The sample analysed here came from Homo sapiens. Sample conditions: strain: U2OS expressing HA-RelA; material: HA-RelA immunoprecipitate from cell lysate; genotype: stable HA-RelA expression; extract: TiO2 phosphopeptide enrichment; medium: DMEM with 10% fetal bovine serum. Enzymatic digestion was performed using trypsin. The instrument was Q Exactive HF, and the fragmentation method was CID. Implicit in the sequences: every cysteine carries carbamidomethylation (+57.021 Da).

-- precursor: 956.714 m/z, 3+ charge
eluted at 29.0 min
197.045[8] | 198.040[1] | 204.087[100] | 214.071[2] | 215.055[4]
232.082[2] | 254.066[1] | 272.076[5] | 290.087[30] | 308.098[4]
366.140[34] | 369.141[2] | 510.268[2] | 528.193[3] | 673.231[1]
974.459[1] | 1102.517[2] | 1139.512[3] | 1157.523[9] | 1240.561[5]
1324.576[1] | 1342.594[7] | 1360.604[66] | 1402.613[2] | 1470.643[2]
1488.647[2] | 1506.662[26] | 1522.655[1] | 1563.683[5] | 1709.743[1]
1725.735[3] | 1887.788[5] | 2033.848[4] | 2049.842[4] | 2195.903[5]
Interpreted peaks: no assignments
Peptide matches: no confident match